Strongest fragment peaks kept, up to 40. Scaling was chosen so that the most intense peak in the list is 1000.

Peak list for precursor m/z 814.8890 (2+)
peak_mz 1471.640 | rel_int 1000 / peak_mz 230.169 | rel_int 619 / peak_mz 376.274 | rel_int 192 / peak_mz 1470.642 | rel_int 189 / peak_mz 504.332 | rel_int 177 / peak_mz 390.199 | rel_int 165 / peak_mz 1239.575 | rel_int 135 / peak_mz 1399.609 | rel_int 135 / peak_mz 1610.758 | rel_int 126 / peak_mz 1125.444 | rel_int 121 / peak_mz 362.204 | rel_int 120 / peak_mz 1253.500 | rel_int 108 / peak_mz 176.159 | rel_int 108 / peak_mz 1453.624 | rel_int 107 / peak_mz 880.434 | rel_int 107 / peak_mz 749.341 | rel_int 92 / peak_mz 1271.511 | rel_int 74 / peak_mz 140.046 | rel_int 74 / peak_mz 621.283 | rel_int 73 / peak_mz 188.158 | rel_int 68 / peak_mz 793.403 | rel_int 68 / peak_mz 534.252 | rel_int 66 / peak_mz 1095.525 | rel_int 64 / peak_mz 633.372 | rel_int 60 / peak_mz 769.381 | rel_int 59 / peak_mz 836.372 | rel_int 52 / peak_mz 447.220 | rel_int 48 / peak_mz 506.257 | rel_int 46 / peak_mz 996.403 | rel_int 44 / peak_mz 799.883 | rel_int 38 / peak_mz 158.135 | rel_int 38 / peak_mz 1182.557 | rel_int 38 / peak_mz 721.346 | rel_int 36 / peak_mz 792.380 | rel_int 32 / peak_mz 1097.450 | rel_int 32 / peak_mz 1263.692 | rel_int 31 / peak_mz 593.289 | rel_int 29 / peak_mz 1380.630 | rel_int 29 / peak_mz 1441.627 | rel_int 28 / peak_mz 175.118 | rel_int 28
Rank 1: [TMT6plex]-C[Carbamidomethyl]GSSQSC[Carbamidomethyl]EQK[TMT6plex]
Conf.: 99%
Molecular formula: C58[13C]8H111N17[15N]2O24S2
Calculated monoisotopic mass: 1627.7700 Da
Precursor mass error: -4.0 ppm
Matched intensity: 54%
Backbone bonds with an ion: 9 of 9
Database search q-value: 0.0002
Protein match: Kazal-like domain-containing protein (NEMVEDRAFT_v1g205537, A7S1Y8)
Location: 325-334
Organism: Nematostella vectensis
Neutral mass: 1627.763 Da
Annotation: {"230.169": "cleaved tag", "362.204": "a_1", "376.274": "y_1", "390.199": "b_1", "447.220": "b_2", "504.332": "y_2", "506.257": "a_3", "534.252": "b_3", "593.289": "a_4", "621.283": "b_4", "633.372": "y_3", "721.346": "a_5", "749.341": "b_5", "793.403": "y_4", "836.372": "b_6", "880.434": "y_5", "996.403": "b_7", "1095.525": "y_7", "1097.450": "a_8", "1125.444": "b_8", "1182.557": "y_8", "1239.575": "y_9", "1253.500": "b_9"}

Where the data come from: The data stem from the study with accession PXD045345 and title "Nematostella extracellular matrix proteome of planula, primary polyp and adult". Origin (species): Nematostella vectensis. Recorded for this sample: material: decellularized mesoglea (extracellular matrix). The enzyme used for digestion was trypsin. The instrument used was Q Exactive.